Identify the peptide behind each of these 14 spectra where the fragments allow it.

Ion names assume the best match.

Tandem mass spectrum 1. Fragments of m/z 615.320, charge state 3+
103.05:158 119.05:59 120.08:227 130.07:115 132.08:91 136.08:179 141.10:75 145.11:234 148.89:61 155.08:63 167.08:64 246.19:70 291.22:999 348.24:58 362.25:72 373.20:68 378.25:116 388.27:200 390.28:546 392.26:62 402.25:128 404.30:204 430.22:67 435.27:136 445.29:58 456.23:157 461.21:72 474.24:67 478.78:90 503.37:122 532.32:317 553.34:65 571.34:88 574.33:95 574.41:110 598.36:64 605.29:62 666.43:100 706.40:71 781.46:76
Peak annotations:
| m/z | ion |
|---|---|
| 291.22 | y1 |
| 390.28 | y2 |
| 503.37 | y3 |
| 666.43 | y4 |
| 781.46 | y5 |
| 373.20 | b3 |
| 474.24 | b4 |
| 605.29 | b5 |
| 456.23 | b4-H2O |
| 136.08 | Imm-Y |
| 145.11 | tag ion |
Hits: {"[iTRAQ4plex]-GGNTMTGDAIDYLVK[iTRAQ4plex] picked at isotope +1": "99%"}

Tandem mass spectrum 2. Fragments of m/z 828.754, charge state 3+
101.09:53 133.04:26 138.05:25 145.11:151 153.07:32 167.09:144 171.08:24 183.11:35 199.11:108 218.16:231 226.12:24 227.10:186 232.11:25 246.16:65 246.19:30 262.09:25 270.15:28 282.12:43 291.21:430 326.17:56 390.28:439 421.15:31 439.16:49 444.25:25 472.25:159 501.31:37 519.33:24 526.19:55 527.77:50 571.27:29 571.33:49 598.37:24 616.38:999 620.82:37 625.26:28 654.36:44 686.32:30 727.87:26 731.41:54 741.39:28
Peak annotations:
| m/z | ion |
|---|---|
| 291.21 | y1 |
| 390.28 | y2 |
| 519.33 | y3 |
| 616.38 | y4 |
| 731.41 | y5 |
| 527.77 | y7 2+ |
| 571.27 | y8 2+ |
| 620.82 | y9 2+ |
| 727.87 | y11 2+ |
| 246.16 | b1 |
| 472.25 | b3 |
| 571.33 | b4 |
| 501.31 | y3-H2O |
| 598.37 | y4-H2O |
| 654.36 | b5-H2O |
| 218.16 | a1 |
| 444.25 | a3 |
| 199.11 | int. PE-CO |
| 227.10 | int. PE |
| 262.09 | int. TC[Carbamidomethyl] |
| 282.12 | int. SH[Carbamidomethyl] |
| 326.17 | int. PEV |
| 421.15 | int. H[Carbamidomethyl]ED-H2O |
| 439.16 | int. H[Carbamidomethyl]ED |
| 526.19 | int. SH[Carbamidomethyl]ED |
| 686.32 | int. PEVTC[Carbamidomethyl]V |
| 133.04 | Imm-C(cam) |
| 145.11 | tag ion |
Hits: {"[iTRAQ4plex]-TPEVTC[Carbamidomethyl]VVVDVSH[Carbamidomethyl]EDPEVK[iTRAQ4plex]": "55%", "[iTRAQ4plex]-TPEVTC[Carbamidomethyl]VVVDVSHE[Carbamidomethyl]DPEVK[iTRAQ4plex]": "15%"}
Positional isomers that this scan does not fully resolve.

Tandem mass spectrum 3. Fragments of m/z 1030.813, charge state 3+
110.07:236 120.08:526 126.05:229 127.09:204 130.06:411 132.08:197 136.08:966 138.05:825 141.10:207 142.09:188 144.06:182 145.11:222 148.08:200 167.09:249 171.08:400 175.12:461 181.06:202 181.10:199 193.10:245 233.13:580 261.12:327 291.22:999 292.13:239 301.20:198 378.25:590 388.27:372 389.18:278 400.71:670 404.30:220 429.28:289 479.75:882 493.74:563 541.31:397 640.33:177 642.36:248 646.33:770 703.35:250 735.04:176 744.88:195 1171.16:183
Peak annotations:
| m/z | ion |
|---|---|
| 291.22 | y1 |
| 378.25 | y2 |
| 541.31 | y3 |
| 642.36 | y4 |
| 646.33 | b4 |
| 703.35 | b5 |
| 400.71 | b6 2+ |
| 493.74 | b7 2+ |
| 389.18 | int. PYQ |
| 136.08 | Imm-Y |
Hits: {"[iTRAQ4plex]-TREDGPWIPYQYYSGSC[Carbamidomethyl]ENTYSK[iTRAQ4plex] picked at isotope +1": "85%"}

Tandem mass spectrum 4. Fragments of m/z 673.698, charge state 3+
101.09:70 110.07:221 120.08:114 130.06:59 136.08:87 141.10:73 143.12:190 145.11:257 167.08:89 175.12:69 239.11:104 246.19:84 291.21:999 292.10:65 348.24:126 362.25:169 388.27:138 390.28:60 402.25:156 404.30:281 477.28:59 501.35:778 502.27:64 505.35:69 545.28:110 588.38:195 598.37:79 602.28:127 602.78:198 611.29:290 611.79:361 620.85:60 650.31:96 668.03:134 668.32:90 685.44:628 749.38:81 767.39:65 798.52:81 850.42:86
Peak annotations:
| m/z | ion |
|---|---|
| 291.21 | y1 |
| 404.30 | y2 |
| 501.35 | y3 |
| 588.38 | y4 |
| 685.44 | y5 |
| 798.52 | y6 |
| 668.32 | b4 |
| 767.39 | b5 |
| 611.29 | b9 2+ |
| 650.31 | b4-H2O |
| 749.38 | b5-H2O |
| 850.42 | b6-H2O |
| 602.28 | b9-H2O 2+ |
| 239.11 | int. TH |
| 110.07 | Imm-H |
| 120.08 | Imm-F |
| 145.11 | tag ion |
| 611.79 | b9 2+ isotope |
Hits: {"[iTRAQ4plex]-FTC[Propionamide]TVTHTDLPSPLK[iTRAQ4plex]": "70%"}

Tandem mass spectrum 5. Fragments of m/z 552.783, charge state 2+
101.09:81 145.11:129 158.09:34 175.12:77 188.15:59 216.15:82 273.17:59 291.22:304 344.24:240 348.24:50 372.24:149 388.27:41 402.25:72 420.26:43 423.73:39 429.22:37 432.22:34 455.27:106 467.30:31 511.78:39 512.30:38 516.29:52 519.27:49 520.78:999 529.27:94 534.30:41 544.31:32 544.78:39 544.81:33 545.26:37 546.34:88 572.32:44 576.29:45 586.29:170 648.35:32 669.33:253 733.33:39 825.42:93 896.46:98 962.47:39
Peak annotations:
| m/z | ion |
|---|---|
| 175.12 | y1 |
| 432.22 | y4 |
| 529.27 | y5 |
| 586.29 | y6 |
| 733.33 | y7 |
| 216.15 | b1 |
| 273.17 | b2 |
| 372.24 | b3 |
| 519.27 | b4 |
| 576.29 | b5 |
| 158.09 | y1-NH3 |
| 669.33 | y7-CH4SO |
| 825.42 | y9-CH4SO |
| 455.27 | b4-CH4SO |
| 512.30 | b5-CH4SO |
| 188.15 | a1 |
| 344.24 | a3 |
| 520.78 | prec-CH4SO 2+ |
| 145.11 | tag ion |
Hits: {"[iTRAQ4plex]-AGVM[Oxidation]GPP[Oxidation]GSR": "70%"}

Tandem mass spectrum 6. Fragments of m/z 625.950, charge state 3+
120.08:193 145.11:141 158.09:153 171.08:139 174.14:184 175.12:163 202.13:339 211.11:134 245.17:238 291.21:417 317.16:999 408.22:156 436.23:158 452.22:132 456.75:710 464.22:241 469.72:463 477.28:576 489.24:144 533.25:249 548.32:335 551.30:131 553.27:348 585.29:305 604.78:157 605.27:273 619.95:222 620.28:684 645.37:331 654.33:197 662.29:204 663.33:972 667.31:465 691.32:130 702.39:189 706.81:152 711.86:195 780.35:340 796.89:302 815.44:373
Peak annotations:
| m/z | ion |
|---|---|
| 175.12 | y1 |
| 452.22 | y3 |
| 553.27 | y4 |
| 667.31 | y5 |
| 469.72 | y7 2+ |
| 706.81 | y12 2+ |
| 780.35 | y13 2+ |
| 202.13 | b1 |
| 317.16 | b2 |
| 464.22 | b3 |
| 605.27 | b10 2+ |
| 662.29 | b11 2+ |
| 158.09 | y1-NH3 |
| 533.25 | b4-H2O |
| 691.32 | b6-H2O |
| 174.14 | a1 |
| 436.23 | a3 |
| 619.95 | prec-H2O 3+ |
| 620.28 | prec-NH3 3+ |
| 120.08 | Imm-F |
| 145.11 | tag ion |
Hits: {"[iTRAQ4plex]-GDFSSANN[Deamidated]RDNTYNR": "95%"}

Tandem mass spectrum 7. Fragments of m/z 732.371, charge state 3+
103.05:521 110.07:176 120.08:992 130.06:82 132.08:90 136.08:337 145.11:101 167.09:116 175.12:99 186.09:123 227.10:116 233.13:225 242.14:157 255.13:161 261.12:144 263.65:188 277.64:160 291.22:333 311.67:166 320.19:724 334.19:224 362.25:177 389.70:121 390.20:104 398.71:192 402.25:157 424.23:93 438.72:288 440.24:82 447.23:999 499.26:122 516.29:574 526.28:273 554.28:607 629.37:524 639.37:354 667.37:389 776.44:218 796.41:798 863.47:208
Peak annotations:
| m/z | ion |
|---|---|
| 175.12 | y1 |
| 402.25 | y3 |
| 516.29 | y4 |
| 629.37 | y5 |
| 776.44 | y6 |
| 863.47 | y7 |
| 440.24 | b2 |
| 554.28 | b3 |
| 277.64 | b3 2+ |
| 667.37 | b4 |
| 334.19 | b4 2+ |
| 796.41 | b5 |
| 398.71 | b5 2+ |
| 447.23 | b6 2+ |
| 499.26 | y4-NH3 |
| 389.70 | b5-H2O 2+ |
| 390.20 | b5-NH3 2+ |
| 438.72 | b6-NH3 2+ |
| 526.28 | a3 |
| 639.37 | a4 |
| 227.10 | int. EP |
| 233.13 | int. PY-CO |
| 261.12 | int. PY |
| 110.07 | Imm-H |
| 120.08 | Imm-F |
| 136.08 | Imm-Y |
| 145.11 | tag ion |
Hits: {"[iTRAQ4plex]-TH[Carbamidomethyl]NLEPYFESFINNLR": "75%"}

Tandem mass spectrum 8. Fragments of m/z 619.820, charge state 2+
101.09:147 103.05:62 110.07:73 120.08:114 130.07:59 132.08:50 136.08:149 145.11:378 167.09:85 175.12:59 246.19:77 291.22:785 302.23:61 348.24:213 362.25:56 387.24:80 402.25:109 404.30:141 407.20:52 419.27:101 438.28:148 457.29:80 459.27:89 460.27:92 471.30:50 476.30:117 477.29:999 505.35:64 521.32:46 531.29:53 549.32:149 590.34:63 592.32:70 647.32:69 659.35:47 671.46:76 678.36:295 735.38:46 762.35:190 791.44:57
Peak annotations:
| m/z | ion |
|---|---|
| 291.22 | y1 |
| 477.29 | y2 |
| 592.32 | y3 |
| 387.24 | b2 |
| 647.32 | b4 |
| 762.35 | b5 |
| 460.27 | y2-NH3 |
| 145.11 | tag ion |
Hits: {"[iTRAQ4plex]-IEMEDWK[iTRAQ4plex]": "90%"}

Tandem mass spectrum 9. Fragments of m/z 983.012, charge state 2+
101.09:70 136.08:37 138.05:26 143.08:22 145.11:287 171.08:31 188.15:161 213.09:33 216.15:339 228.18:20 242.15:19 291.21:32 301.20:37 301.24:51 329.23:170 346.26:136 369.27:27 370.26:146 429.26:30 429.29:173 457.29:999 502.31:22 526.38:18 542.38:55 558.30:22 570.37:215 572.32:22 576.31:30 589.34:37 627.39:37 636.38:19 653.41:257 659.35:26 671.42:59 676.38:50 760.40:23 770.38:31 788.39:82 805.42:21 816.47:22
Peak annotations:
| m/z | ion |
|---|---|
| 502.31 | y3 |
| 589.34 | y4 |
| 676.38 | y5 |
| 805.42 | y6 |
| 216.15 | b1 |
| 329.23 | b2 |
| 457.29 | b3 |
| 570.37 | b4 |
| 671.42 | b5 |
| 213.09 | y2-NH3 |
| 572.32 | y4-NH3 |
| 659.35 | y5-NH3 |
| 788.39 | y6-NH3 |
| 653.41 | b5-H2O |
| 816.47 | b6-H2O |
| 188.15 | a1 |
| 301.24 | a2 |
| 429.29 | a3 |
| 542.38 | a4 |
| 242.15 | int. IQ |
| 370.26 | int. K[iTRAQ4plex]P |
| 576.31 | int. ESSK[iTRAQ4plex] |
| 136.08 | Imm-Y |
| 145.11 | tag ion |
Hits: {"[iTRAQ4plex]-AIQLTYNPDESSK[iTRAQ4plex]PN": "99%"}

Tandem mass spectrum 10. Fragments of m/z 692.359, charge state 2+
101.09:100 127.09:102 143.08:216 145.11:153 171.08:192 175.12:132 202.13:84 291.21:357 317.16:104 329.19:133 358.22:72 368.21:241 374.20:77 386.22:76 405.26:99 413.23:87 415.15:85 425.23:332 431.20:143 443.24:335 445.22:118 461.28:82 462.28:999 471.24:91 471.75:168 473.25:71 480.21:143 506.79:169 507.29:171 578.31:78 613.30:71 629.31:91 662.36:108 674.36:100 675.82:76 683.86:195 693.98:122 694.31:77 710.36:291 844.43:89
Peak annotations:
| m/z | ion |
|---|---|
| 291.21 | y1 |
| 405.26 | y2 |
| 462.28 | y3 |
| 674.36 | y5 |
| 844.43 | y7 |
| 471.24 | y8 2+ |
| 202.13 | b1 |
| 386.22 | b3 |
| 443.24 | b4 |
| 710.36 | b7 |
| 368.21 | b3-H2O |
| 425.23 | b4-H2O |
| 358.22 | a3 |
| 683.86 | prec-NH3 2+ |
| 143.08 | int. P[Oxidation]G-CO |
| 171.08 | int. P[Oxidation]G |
| 480.21 | int. PP[Oxidation]GPD |
| 145.11 | tag ion |
Hits: {"[iTRAQ4plex]-GPSGPP[Oxidation]GPDGNK[iTRAQ4plex]": "75%"}

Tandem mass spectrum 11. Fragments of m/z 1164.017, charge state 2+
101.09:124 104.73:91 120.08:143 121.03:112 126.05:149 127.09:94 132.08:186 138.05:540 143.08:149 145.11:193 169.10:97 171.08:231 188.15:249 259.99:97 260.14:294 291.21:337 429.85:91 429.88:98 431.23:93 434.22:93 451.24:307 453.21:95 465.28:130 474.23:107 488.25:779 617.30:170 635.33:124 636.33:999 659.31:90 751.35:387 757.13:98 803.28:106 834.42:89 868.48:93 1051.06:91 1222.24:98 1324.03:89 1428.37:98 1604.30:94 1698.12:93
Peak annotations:
| m/z | ion |
|---|---|
| 291.21 | y1 |
| 451.24 | y2 |
| 636.33 | y4 |
| 751.35 | y5 |
| 260.14 | b1 |
| 488.25 | b3 |
| 617.30 | b4 |
| 434.22 | y2-NH3 |
| 145.11 | tag ion |
Hits: {"[iTRAQ4plex]-DIDEC[Carbamidomethyl]QQGNLC[Carbamidomethyl]VN[Deamidated]GQC[Carbamidomethyl]K[iTRAQ4plex]": "70%"}

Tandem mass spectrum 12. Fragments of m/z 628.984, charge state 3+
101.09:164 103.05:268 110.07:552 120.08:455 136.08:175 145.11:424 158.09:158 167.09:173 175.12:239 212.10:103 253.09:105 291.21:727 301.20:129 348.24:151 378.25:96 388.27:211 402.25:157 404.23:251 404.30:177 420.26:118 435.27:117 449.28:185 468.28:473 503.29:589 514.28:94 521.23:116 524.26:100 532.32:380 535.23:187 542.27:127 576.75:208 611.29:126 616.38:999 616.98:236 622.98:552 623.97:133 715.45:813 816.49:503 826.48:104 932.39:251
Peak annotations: none made
Hits: unidentified

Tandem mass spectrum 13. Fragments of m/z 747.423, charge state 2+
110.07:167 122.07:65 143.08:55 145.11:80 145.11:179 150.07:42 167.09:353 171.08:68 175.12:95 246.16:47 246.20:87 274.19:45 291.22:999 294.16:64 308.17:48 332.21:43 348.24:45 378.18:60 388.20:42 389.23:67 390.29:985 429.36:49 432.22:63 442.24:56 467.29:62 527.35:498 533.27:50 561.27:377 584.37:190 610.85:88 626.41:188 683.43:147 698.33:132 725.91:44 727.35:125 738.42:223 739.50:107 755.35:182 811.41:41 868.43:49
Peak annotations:
| m/z | ion |
|---|---|
| 291.22 | y1 |
| 390.29 | y2 |
| 527.35 | y3 |
| 626.41 | y4 |
| 739.50 | y5 |
| 467.29 | y6 2+ |
| 610.85 | y9 2+ |
| 432.22 | b3 |
| 561.27 | b4 |
| 755.35 | b5 |
| 378.18 | b5 2+ |
| 868.43 | b6 |
| 274.19 | y1-NH3 |
| 246.16 | a1 |
| 533.27 | a4 |
| 727.35 | a5 |
| 738.42 | prec-H2O 2+ |
| 308.17 | int. H[Carbamidomethyl]L |
| 110.07 | Imm-H |
Hits: {"[iTRAQ4plex]-ETGEH[Carbamidomethyl]LVHVK[iTRAQ4plex]": "40%"}

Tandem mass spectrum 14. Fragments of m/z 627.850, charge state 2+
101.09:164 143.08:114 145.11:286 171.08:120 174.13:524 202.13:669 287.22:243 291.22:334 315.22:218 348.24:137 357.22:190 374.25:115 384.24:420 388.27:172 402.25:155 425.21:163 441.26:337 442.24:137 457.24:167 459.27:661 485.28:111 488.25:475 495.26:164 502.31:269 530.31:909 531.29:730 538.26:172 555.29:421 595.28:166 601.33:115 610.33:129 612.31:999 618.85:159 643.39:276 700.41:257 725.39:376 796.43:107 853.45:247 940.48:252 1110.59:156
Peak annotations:
| m/z | ion |
|---|---|
| 442.24 | y4 |
| 555.29 | y5 |
| 612.31 | y6 |
| 725.39 | y7 |
| 796.43 | y8 |
| 853.45 | y9 |
| 940.48 | y10 |
| 202.13 | b1 |
| 315.22 | b2 |
| 402.25 | b3 |
| 459.27 | b4 |
| 530.31 | b5 |
| 643.39 | b6 |
| 700.41 | b7 |
| 425.21 | y4-NH3 |
| 538.26 | y5-NH3 |
| 595.28 | y6-NH3 |
| 384.24 | b3-H2O |
| 441.26 | b4-H2O |
| 174.13 | a1 |
| 287.22 | a2 |
| 374.25 | a3 |
| 502.31 | a5 |
| 618.85 | prec-H2O 2+ |
| 143.08 | int. GP[Oxidation]-CO |
| 171.08 | int. GP[Oxidation] |
| 145.11 | tag ion |
Hits: {"[iTRAQ4plex]-GISGAIGP[Oxidation]P[Oxidation]GPR": "65%"}

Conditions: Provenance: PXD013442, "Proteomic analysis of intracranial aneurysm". Taxonomy: Homo sapiens. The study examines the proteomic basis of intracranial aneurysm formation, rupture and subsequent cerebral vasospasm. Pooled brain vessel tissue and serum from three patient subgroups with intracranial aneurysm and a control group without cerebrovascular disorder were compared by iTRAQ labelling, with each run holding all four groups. Conditions of this sample: material: brain vessel tissue; groups in itraq mix: control and three intracranial aneurysm subgroups (pooled). Enzyme used for proteolysis: trypsin. MS instrument: LTQ Orbitrap | fragmentation: HCD.